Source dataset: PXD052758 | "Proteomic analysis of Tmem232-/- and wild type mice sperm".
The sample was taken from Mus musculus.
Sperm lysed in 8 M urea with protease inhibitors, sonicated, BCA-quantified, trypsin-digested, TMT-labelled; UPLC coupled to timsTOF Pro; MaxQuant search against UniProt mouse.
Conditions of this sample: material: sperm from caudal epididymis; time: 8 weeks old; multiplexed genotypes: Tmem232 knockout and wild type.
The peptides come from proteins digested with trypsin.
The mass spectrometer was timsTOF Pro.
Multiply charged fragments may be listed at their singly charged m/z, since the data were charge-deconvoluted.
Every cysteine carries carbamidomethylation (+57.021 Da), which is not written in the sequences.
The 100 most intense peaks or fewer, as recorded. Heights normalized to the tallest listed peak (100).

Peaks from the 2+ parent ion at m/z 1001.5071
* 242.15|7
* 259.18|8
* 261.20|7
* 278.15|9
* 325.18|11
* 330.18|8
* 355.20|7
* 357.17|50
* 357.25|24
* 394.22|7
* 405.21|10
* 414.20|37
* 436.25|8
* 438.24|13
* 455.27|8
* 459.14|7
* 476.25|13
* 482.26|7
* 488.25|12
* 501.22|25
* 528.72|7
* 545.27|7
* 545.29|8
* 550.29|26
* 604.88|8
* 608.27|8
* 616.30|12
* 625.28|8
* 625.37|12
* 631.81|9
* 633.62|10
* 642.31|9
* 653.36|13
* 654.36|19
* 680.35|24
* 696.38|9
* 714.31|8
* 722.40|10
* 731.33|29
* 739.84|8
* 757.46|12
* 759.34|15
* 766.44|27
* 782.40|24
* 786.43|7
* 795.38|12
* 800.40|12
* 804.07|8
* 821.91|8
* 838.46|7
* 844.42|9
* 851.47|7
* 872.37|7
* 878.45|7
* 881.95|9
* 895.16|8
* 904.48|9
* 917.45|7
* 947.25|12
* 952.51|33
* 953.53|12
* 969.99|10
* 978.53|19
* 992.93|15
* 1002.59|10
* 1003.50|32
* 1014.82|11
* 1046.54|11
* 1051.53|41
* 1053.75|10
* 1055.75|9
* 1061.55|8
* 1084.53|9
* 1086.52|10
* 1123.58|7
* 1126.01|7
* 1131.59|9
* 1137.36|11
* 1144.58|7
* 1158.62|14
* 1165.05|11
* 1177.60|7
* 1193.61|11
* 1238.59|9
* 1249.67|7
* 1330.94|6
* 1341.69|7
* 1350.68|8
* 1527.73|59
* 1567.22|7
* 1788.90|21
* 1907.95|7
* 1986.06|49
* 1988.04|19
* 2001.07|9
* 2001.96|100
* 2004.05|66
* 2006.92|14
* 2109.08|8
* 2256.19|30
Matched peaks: a2 (259.18) | y3 (357.25) | b4 (488.25) | b5 (545.27) | b6 (616.30) | y6-H2O (653.36) | y6-NH3 (654.36) | b7-NH3 (714.31) | b7 (731.33) | y7-H2O (782.40) | y7 (800.40) | b8 (844.42) | b11-NH3 (1084.53) | y11 (1158.62)
Assignment: [Delta:H(2)C(2)]-IFNSGADLSGITEENAPLK
Estimated confidence: 40%
Could also be: another sequence or form (confidence 60%)
Measured neutral mass: 2001.000 Da